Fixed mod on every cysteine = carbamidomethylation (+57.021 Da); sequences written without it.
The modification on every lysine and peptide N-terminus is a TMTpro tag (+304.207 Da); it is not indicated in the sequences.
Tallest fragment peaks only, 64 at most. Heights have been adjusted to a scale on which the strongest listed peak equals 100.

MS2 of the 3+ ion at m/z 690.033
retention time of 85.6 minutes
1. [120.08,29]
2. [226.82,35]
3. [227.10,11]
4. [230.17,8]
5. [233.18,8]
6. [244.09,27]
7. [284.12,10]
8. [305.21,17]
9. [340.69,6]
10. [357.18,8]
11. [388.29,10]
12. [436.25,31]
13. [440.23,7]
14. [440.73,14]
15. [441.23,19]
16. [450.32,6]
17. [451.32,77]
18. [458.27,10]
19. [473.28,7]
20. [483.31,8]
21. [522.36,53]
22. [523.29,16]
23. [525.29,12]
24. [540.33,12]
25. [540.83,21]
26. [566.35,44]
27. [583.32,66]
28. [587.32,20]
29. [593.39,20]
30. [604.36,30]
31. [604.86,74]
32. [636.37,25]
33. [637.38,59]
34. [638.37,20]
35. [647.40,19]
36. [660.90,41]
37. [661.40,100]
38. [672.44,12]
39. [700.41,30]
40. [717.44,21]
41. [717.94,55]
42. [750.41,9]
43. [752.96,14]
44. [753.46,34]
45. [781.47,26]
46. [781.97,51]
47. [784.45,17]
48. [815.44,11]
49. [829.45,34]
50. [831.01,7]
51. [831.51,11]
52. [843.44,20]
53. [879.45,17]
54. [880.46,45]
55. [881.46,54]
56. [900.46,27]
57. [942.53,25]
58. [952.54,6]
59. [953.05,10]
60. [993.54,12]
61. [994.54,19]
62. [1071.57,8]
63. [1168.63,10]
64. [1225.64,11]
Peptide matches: {"MFPYGPELEINANLR": "99%"}
PTMs: only the fixed ones
Molecular formula: C88[13C]7H147N21[15N]2O26S
Monoisotopic mass: 2067.0784 Da
Share of listed intensity explained: 23%
Bonds covered: 10 of 14
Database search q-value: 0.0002
From protein: tRNA (guanosine(18)-2'-O)-methyltransferase (spoU, Q6MNP1)
Position in protein: 1-15
Species: Bdellovibrio bacteriovorus
Observed mass: 2067.077 Da
Order not fixed by the main ion series: P3-Y4, A12-R15
What each peak is:
1. [120.08,29] [imm F]
2. [226.82,35] [?]
3. [227.10,11] [?]
4. [230.17,8] [?]
5. [233.18,8] [?]
6. [244.09,27] [?]
7. [284.12,10] [internal-GPE]
8. [305.21,17] [cleaved tag]
9. [340.69,6] [?]
10. [357.18,8] [internal-EIN]
11. [388.29,10] [?]
12. [436.25,31] [b1]
13. [440.23,7] [?]
14. [440.73,14] [?]
15. [441.23,19] [?]
16. [450.32,6] [?]
17. [451.32,77] [?]
18. [458.27,10] [?]
19. [473.28,7] [y4]
20. [483.31,8] [?]
21. [522.36,53] [?]
22. [523.29,16] [?]
23. [525.29,12] [?]
24. [540.33,12] [?]
25. [540.83,21] [?]
26. [566.35,44] [?]
27. [583.32,66] [b2]
28. [587.32,20] [y5]
29. [593.39,20] [?]
30. [604.36,30] [?]
31. [604.86,74] [?]
32. [636.37,25] [?]
33. [637.38,59] [?]
34. [638.37,20] [?]
35. [647.40,19] [?]
36. [660.90,41] [?]
37. [661.40,100] [?]
38. [672.44,12] [?]
39. [700.41,30] [y6]
40. [717.44,21] [?]
41. [717.94,55] [?]
42. [750.41,9] [?]
43. [752.96,14] [?]
44. [753.46,34] [?]
45. [781.47,26] [?]
46. [781.97,51] [?]
47. [784.45,17] [?]
48. [815.44,11] [a4]
49. [829.45,34] [y7]
50. [831.01,7] [?]
51. [831.51,11] [?]
52. [843.44,20] [b4]
53. [879.45,17] [?]
54. [880.46,45] [?]
55. [881.46,54] [?]
56. [900.46,27] [b5]
57. [942.53,25] [y8]
58. [952.54,6] [?]
59. [953.05,10] [?]
60. [993.54,12] [?]
61. [994.54,19] [?]
62. [1071.57,8] [y9]
63. [1168.63,10] [y10]
64. [1225.64,11] [y11]

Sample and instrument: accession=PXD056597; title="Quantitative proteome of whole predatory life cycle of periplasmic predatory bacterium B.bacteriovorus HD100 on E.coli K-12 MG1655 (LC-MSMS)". Origin (species): Bdellovibrio bacteriovorus HD100. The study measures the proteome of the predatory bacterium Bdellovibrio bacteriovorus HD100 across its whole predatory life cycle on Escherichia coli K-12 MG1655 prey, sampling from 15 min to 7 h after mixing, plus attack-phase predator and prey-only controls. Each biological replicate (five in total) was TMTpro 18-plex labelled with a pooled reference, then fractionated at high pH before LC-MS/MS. Sample conditions: strain: HD100 and K-12 MG1655; material: cell pellet; genotype: wild type; medium: Ca/HEPES buffer. Cleaved with trypsin. Recorded on Orbitrap Fusion Lumos.